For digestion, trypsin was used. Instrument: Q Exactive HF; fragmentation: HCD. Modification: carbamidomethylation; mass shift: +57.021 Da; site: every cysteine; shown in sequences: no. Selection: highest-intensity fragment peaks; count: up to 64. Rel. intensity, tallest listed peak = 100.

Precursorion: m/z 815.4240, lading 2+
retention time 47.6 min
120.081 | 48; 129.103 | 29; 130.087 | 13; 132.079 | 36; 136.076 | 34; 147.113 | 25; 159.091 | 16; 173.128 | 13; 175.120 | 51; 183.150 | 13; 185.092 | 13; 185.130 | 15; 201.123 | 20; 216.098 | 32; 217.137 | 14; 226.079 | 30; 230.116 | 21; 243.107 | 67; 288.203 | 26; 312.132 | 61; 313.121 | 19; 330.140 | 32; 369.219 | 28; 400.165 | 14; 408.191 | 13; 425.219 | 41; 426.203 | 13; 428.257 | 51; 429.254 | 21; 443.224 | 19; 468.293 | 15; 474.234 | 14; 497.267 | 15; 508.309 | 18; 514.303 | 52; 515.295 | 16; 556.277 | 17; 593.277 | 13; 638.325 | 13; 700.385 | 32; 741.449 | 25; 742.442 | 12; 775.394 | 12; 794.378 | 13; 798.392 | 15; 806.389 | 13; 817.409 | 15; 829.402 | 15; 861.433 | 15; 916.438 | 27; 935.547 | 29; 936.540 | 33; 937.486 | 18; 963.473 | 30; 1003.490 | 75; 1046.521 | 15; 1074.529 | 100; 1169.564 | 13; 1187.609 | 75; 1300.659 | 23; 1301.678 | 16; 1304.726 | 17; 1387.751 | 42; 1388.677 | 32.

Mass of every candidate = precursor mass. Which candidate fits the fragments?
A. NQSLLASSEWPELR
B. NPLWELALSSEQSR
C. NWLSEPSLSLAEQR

Final answer: A, NQSLLASSEWPELR.

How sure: very high
Peaks accounted for: 1074.529 y9; 1187.609 y10; 1003.490 y8; 243.107 b2; 312.132 b3-18; 514.303 y4; 175.120 y1; 425.219 b4-18; 330.140 b3; 700.385 y5; 216.098 QS internal; 226.079 b2-17; 916.438 y7; 288.203 y2; 201.123 SL internal; 443.224 b4; 159.091 immonium W; 497.267 y4-17; 185.130 LA internal; 426.203 b4-17; 173.128 SL-28 internal